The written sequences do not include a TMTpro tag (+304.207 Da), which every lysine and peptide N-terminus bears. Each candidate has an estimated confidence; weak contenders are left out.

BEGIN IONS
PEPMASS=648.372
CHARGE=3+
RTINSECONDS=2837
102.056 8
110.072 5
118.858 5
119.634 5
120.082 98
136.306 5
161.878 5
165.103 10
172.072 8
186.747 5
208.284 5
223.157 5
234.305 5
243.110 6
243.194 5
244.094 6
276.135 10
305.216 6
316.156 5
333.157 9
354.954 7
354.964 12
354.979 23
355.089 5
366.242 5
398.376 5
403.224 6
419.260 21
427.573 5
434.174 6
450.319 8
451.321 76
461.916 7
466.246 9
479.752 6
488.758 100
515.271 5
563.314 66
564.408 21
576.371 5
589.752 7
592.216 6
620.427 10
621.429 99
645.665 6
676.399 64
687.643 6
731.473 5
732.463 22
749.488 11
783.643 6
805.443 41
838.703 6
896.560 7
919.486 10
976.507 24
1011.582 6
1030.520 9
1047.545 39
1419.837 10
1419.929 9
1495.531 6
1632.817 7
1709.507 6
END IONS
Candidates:
1. NSGIENGAFQGLK (prob. 0.99)
Formula: C73[13C]14H141N19[15N]4O26 | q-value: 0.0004 | Protein: Decorin (Dcn, P28654) | Protein's organism: Mus musculus | Precursor neutral mass: 1942.094 Da | Stretches of unproven order: S2-G3
Matched peaks: 451.321 y1; 564.408 y2; 621.429 y3; 749.488 y4; 896.560 y5; 419.260 b1; 563.314 b3; 676.399 b4; 805.443 b5; 919.486 b6; 976.507 b7; 1047.545 b8; 731.473 y4-H2O; 732.463 y4-NH3; 1030.520 b8-NH3; 172.072 internal NG; 243.110 internal NGA; 244.094 internal EN; 276.135 internal FQ; 333.157 internal FQG; 102.056 imm E; 120.082 imm F; 305.216 intact tag

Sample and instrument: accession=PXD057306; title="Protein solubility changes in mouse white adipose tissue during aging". The sample was taken from Mus musculus. Sample conditions: run type: fraction series; material: white adipose tissue; fraction: basic pH reverse phase fraction 34. Digested with trypsin. Peptides were fragmented with HCD and the spectra were recorded on Q Exactive HF.